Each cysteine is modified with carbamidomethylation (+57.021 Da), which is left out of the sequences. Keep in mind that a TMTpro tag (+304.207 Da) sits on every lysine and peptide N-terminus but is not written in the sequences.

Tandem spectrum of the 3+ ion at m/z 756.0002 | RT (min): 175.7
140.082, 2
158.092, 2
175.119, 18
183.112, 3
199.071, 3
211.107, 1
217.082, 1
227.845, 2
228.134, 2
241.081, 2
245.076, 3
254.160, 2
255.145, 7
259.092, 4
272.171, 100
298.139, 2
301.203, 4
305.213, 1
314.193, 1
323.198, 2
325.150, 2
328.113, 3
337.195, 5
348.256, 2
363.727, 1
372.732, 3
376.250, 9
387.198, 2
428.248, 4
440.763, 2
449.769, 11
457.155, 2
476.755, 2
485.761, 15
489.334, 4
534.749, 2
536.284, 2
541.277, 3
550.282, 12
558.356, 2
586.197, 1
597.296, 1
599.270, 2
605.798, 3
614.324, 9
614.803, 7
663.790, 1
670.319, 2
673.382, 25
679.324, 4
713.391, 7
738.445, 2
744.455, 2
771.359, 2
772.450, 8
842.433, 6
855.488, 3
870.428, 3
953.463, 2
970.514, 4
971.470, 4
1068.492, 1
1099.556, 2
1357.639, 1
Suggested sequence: ALS(+79.97)DVT(+79.97)DEEEVQVDPR
Assignment confidence: 0.99
Other possibilities: -
Modifications: phosphorylation on S3 and phosphorylation on T6
Theoretical neutral mass: 2264.9776 Da
Matched intensity: 65%
Backbone bonds with an ion: 11 of 15
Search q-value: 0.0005
Taxon: Homo sapiens
Neutral mass: 2264.979 Da
Ion assignments: y_1-17 158.092, y_1 175.119, int DE-28 217.082, int VQ 228.134, int EE-18 241.081, int DE 245.076, y_2-18 254.160, y_2-17 255.145, int EE 259.092, y_2 272.171, intact tag 305.213, a_1 348.256, b_1 376.250, y_3 387.198, b_2 489.334, b_3-98 558.356, y_5-17 597.296, y_10-18^2 599.270, y_5 614.324, b_4-98 673.382, y_6 713.391, b_4 771.359, b_5-98 772.450, y_7 842.433, b_5 870.428, b_6-98 953.463, y_8 971.470, b_7-98 1068.492

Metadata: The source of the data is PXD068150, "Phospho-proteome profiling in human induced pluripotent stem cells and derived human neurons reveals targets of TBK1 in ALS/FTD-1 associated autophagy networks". Organism: Homo sapiens. The sample: method: TMTpro 18-plex, Orbitrap HCD MS2. Digestion enzyme: trypsin. The technique used to fragment the peptides was HCD.